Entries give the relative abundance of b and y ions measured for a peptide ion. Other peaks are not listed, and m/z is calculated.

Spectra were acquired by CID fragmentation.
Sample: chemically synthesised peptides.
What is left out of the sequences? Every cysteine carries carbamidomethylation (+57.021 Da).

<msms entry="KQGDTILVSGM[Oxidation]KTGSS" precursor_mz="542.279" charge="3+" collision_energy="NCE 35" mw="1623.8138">
<mz>193.082 215.108 240.127 250.103 257.161 314.182 322.174 342.155 351.151 378.716 385.671 428.250 429.209 435.205 471.766 479.246 491.747 500.277 530.257 548.289 573.795 626.281 637.842 643.341 656.327 683.303 688.366 716.877 748.867 756.425 760.393 770.335 855.493 869.403 942.525 982.487 999.547 1146.582 1196.619 1274.677</mz>
<h>3 3 2 2 1 3 1 8 5 21 32 40 22 34 68 14 25 22 100 2 12 23 15 25 8 54 38 44 51 49 95 54 30 10 3 1 1 1 1 1</h>
<label>"y2" "b4++" "y5++" "y3" "b2" "b3" "b6++" "y7++" "y4" "b7++" "y8++" "b8++" "b4" "y9++" "b9++" "y5" "y10++" "b10++" "b5" "y11++" "b11++" "y6" "b12++" "b6" "y13++" "y7" "b13++" "b14++" "y15++" "b7" "b15++" "y8" "b8" "y9" "b9" "y10" "b10" "b11" "y12" "b12"</label>
</msms>

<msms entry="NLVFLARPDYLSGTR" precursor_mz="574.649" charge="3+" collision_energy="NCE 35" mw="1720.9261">
<mz>175.119 228.134 267.156 276.167 327.203 333.188 406.201 407.750 420.220 454.727 456.277 474.271 513.790 532.778 533.304 568.296 587.355 595.322 624.838 651.864 658.392 695.380 696.367 698.373 723.891 747.907 774.414 804.449 811.394 814.493 908.447 911.546 1026.573 1189.636 1248.670</mz>
<h>1 11 1 1 21 1 1 9 2 2 1 4 1 6 5 7 5 1 13 1 3 1 1 100 1 95 1 1 1 1 7 1 1 1 1</h>
<label>"y1" "b2" "y5++" "y2" "b3" "y3" "y7++" "b7++" "y4" "y8++" "b8++" "b4" "b9++" "y9++" "y5" "y10++" "b5" "b10++" "y11++" "b11++" "b6" "b12++" "y6" "y12++" "b13++" "y13++" "b14++" "y14++" "y7" "b7" "y8" "b8" "b9" "b10" "y11"</label>
</msms>

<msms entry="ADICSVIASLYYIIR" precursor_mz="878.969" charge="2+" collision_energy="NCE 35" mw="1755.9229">
<mz>288.203 300.155 401.287 460.186 464.269 547.218 556.329 564.350 646.286 727.414 729.395 759.371 830.408 840.498 843.450 917.440 927.530 998.567 1030.524 1111.651 1193.587 1210.719 1297.751 1356.650 1457.782 1469.734 1582.819</mz>
<h>17 4 34 11 3 6 2 100 43 89 28 55 52 33 21 16 81 73 13 85 21 8 7 5 4 10 2</h>
<label>"y2" "b3" "y3" "b4" "y7++" "b5" "y9++" "y4" "b6" "y5" "y12++" "b7" "b8" "y6" "y14++" "b9" "y7" "y8" "b10" "y9" "b11" "y10" "y11" "b12" "y12" "b13" "b14"</label>
</msms>

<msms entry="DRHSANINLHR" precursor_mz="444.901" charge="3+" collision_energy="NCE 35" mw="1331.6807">
<mz>156.593 175.119 205.101 213.135 248.617 270.156 272.135 284.135 312.178 326.698 341.157 383.720 397.699 409.194 419.238 425.262 454.720 462.754 496.226 511.262 531.284 539.305 567.263 579.792 609.334 652.389 681.306 766.432 794.390 837.469 908.433 1021.517</mz>
<h>8 23 3 11 15 17 5 17 27 34 100 77 47 27 8 56 36 9 7 21 10 90 31 33 11 14 41 16 7 2 1 1</h>
<label>"y2++" "y1" "b3++" "y3++" "b4++" "y4++" "b2" "b5++" "y2" "y5++" "b6++" "y6++" "b7++" "b3" "y7++" "y3" "b8++" "y8++" "b4" "b9++" "y9++" "y4" "b5" "b10++" "y10++" "y5" "b6" "y6" "b7" "y7" "b8" "b9"</label>
</msms>

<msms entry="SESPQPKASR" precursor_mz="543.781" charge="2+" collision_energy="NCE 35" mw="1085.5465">
<mz>175.119 217.082 262.151 304.114 333.188 392.227 401.167 435.743 456.725 461.283 529.225 558.336 686.394 783.447 870.479</mz>
<h>8 6 12 11 15 45 3 100 1 8 43 65 9 25 11</h>
<label>"y1" "b2" "y2" "b3" "y3" "y7++" "b4" "y8++" "b9++" "y4" "b5" "y5" "y6" "y7" "y8"</label>
</msms>

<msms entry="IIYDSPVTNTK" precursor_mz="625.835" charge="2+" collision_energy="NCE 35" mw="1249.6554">
<mz>227.175 248.160 330.190 362.203 373.706 390.239 463.251 505.266 512.751 562.320 569.293 592.298 659.372 689.350 746.404 788.419 861.431 889.467 1003.509 1024.495 1104.557 1137.579</mz>
<h>21 1 1 2 1 5 6 8 20 1 5 9 20 1 19 4 20 1 2 100 1 2</h>
<label>"b2" "y2" "y6++" "y3" "y7++" "b3" "y4" "b4" "y9++" "y5" "y10++" "b5" "y6" "b6" "y7" "b7" "y8" "b8" "b9" "y9" "b10" "y10"</label>
</msms>

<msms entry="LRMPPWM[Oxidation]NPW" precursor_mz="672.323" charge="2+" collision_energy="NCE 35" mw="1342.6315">
<mz>205.097 270.192 302.150 391.213 401.233 416.193 498.286 521.752 563.228 570.278 749.308 781.418 846.360 928.453 943.413 1042.496 1074.454 1139.549</mz>
<h>9 40 99 4 38 41 12 15 18 100 1 12 10 72 59 95 68 7</h>
<label>"y1" "b2" "y2" "b6++" "b3" "y3" "b4" "b8++" "y4" "b9++" "y5" "b6" "y6" "b7" "y7" "b8" "y8" "b9"</label>
</msms>

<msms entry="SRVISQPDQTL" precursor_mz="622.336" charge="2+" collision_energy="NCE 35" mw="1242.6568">
<mz>233.150 244.140 343.209 361.208 384.722 442.235 456.293 476.235 506.265 543.325 556.788 573.288 578.820 671.383 701.346 768.436 788.378 883.463 901.463 1000.531 1011.522 1112.569</mz>
<h>6 2 3 2 1 3 26 1 4 14 47 90 1 100 7 1 18 5 2 3 17 1</h>
<label>"y2" "b2" "b3" "y3" "b7++" "b8++" "b4" "y4" "b9++" "b5" "b10++" "y5" "y10++" "b6" "y6" "b7" "y7" "b8" "y8" "y9" "b9" "b10"</label>
</msms>

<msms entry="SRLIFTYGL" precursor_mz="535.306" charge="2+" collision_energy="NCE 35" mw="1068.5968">
<mz>189.123 235.658 244.140 352.187 357.224 359.716 441.248 453.234 469.758 470.309 600.303 617.377 713.387 718.425 826.471 881.488 938.509</mz>
<h>27 1 3 37 4 1 10 37 46 100 67 48 3 52 7 82 33</h>
<label>"y2" "b4++" "b2" "y3" "b3" "b6++" "b7++" "y4" "b8++" "b4" "y5" "b5" "y6" "b6" "y7" "b7" "b8"</label>
</msms>

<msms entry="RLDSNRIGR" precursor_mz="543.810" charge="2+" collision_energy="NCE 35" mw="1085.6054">
<mz>175.119 232.140 236.629 251.166 270.192 308.188 345.224 351.704 385.219 409.217 428.243 456.754 465.759 472.251 501.326 586.294 615.369 702.401 742.395 855.480 912.501 930.512</mz>
<h>9 1 1 1 3 1 2 4 18 5 4 25 100 9 7 2 1 16 1 1 8 6</h>
<label>"y1" "y2" "b4++" "y4++" "b2" "y5++" "y3" "y6++" "b3" "y7++" "b7++" "b8++" "y8++" "b4" "y4" "b5" "y5" "y6" "b6" "b7" "b8" "y8"</label>
</msms>

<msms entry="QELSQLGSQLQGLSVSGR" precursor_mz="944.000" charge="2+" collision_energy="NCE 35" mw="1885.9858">
<mz>319.172 371.193 418.241 458.225 505.273 566.309 586.283 618.357 651.362 675.378 699.367 715.392 756.389 758.908 803.437 815.450 843.421 879.971 916.521 971.479 1044.580 1084.563 1131.612 1188.633 1212.622 1269.643 1301.717 1382.727 1429.776 1469.759 1516.808 1568.828 1629.892 1655.860 1712.881 1758.934</mz>
<h>19 11 20 3 84 6 16 14 5 100 23 7 42 8 31 13 10 11 52 19 15 17 30 80 31 7 26 25 5 10 9 8 1 7 5 1</h>
<label>"y3" "b3" "y4" "b4" "y5" "y11++" "b5" "y6" "y13++" "y7" "b6" "y14++" "b7" "y15++" "y8" "y16++" "b8" "y17++" "y9" "b9" "y10" "b10" "y11" "y12" "b11" "b12" "y13" "b13" "y14" "b14" "y15" "b15" "y16" "b16" "b17" "y17"</label>
</msms>

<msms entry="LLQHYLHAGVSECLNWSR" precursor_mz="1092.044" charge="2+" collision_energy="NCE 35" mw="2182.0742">
<mz>355.234 448.230 492.293 517.283 562.273 566.817 575.769 604.280 610.333 639.798 655.356 675.357 708.328 754.869 764.870 768.440 811.411 835.388 846.402 868.433 905.499 914.931 961.473 964.431 976.536 978.960 1004.989 1033.558 1035.502 1051.463 1132.626 1150.531 1207.552 1219.658 1278.590 1348.701 1415.648 1508.731 1528.733 1621.816 1691.796 1735.858 1828.855 1921.938 1956.913</mz>
<h>1 2 6 1 5 1 1 1 2 1 25 4 3 1 1 26 1 18 8 1 41 26 9 9 44 10 2 11 9 49 20 8 82 2 68 11 100 3 65 5 25 4 6 5 1</h>
<label>"b3" "y3" "b4" "b9++" "y4" "b10++" "y9++" "y10++" "b11++" "y11++" "b5" "y5" "y12++" "b13++" "y13++" "b6" "b14++" "y6" "y14++" "b15++" "b7" "y15++" "b16++" "y7" "b8" "y16++" "b17++" "b9" "y17++" "y8" "b10" "y9" "y10" "b11" "y11" "b12" "y12" "b13" "y13" "b14" "y14" "b15" "y15" "b16" "y16"</label>
</msms>

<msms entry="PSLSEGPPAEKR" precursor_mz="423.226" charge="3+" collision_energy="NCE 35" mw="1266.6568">
<mz>152.111 175.119 185.092 252.150 298.176 300.677 303.214 349.203 377.714 385.208 432.257 442.235 485.751 503.294 514.251 542.293 547.280 571.272 585.809 600.346 668.325 697.399 754.421 765.378 836.415 883.463 965.457 970.495</mz>
<h>6 5 14 1 4 4 17 18 91 5 7 9 54 13 12 100 1 25 76 66 3 6 6 1 1 1 7 1</h>
<label>"y2++" "y1" "b2" "y4++" "b3" "y5++" "y2" "y6++" "y7++" "b4" "y3" "y8++" "y9++" "y4" "b5" "y10++" "b11++" "b6" "y11++" "y5" "b7" "y6" "y7" "b8" "b9" "y8" "b10" "y9"</label>
</msms>